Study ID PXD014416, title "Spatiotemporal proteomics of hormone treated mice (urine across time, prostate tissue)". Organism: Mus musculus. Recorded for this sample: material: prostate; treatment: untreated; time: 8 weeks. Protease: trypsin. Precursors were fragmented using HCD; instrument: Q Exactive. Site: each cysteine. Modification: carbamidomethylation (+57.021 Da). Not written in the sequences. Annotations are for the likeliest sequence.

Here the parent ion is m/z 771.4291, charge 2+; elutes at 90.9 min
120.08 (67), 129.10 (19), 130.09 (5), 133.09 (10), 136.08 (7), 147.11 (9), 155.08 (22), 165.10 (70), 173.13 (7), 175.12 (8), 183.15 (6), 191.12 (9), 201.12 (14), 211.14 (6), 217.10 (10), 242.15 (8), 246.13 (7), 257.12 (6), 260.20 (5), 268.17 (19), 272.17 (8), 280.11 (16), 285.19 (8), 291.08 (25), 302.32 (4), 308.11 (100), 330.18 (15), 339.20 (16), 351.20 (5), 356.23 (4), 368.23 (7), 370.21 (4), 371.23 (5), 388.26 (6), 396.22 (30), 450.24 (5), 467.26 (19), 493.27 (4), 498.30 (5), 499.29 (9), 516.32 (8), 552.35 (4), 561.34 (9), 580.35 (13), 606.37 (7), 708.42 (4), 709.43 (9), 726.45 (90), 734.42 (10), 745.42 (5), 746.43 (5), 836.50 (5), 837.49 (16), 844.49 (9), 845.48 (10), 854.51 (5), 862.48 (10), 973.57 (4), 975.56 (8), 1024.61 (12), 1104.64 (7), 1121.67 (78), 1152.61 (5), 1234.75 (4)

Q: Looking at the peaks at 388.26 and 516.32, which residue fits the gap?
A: They sit 128.06 apart, and that matches glutamine (Q) (residue mass 128.06).

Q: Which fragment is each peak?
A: [(147.11, "y1"), (260.20, "y2"), (388.26, "y3"), (516.32, "y4"), (726.45, "y6"), (854.51, "y7"), (1024.61, "y9"), (1121.67, "y10"), (561.34, "y10++"), (1234.75, "y11"), (308.11, "b2"), (129.10, "y1-H2O"), (130.09, "y1-NH3"), (371.23, "y3-NH3"), (498.30, "y4-H2O"), (499.29, "y4-NH3"), (709.43, "y6-NH3"), (837.49, "y7-NH3"), (1104.64, "y10-NH3"), (280.11, "a2"), (155.08, "PG internal"), (183.15, "IP-CO internal"), (211.14, "IP internal"), (242.15, "LQ internal"), (257.12, "QQ internal"), (268.17, "IPG internal"), (339.20, "LQP internal"), (370.21, "LQQ internal"), (396.22, "PGLQ internal"), (467.26, "QPLQ internal"), (493.27, "PGLQP internal"), (580.35, "PLQQL internal"), (606.37, "PGLQPL internal"), (120.08, "imm. F")]

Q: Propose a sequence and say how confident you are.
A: FCIPGLQPLQQLK - very high

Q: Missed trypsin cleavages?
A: None present.

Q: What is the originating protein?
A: WAP four-disulfide core domain protein 3 (Wfdc3, Q14AE4), residues 101 to 113.

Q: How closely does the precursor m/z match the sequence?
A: Calculation gives m/z 771.4291, hence an error of 0.0 ppm.